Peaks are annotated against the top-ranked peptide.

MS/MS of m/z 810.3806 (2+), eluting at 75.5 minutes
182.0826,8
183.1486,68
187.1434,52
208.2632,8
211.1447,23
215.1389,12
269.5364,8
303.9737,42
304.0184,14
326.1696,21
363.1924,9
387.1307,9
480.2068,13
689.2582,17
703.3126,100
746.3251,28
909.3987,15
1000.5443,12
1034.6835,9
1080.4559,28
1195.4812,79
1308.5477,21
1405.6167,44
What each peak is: 746.3251 is y5 | 909.3987 is y6 | 1080.4559 is y8 | 1195.4812 is y9 | 1405.6167 is y11 | 703.3126 is y11(2+) | 215.1389 is b2 | 187.1434 is a2 | 183.1486 is internal IP-CO | 211.1447 is internal IP | 326.1696 is internal PID
Best hit: TIPIDGNYFC[+57.0215]YTR - secure, 99%
Elemental formula: C73H106N18O22S
Precursor mass error: +1.0 ppm
Cleavages seen: 5 of 12
Observed mass: 1618.747 Da

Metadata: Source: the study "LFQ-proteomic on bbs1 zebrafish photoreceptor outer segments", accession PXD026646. The biological material was derived from Danio rerio. Conditions of this sample: material: photoreceptor outer segments (retina); genotype: bbs1 knockout; time: adult, 5 months; extract: sucrose gradient enriched outer segments. Cleavage enzyme: trypsin. Spectra were recorded on Q Exactive HF using HCD fragmentation.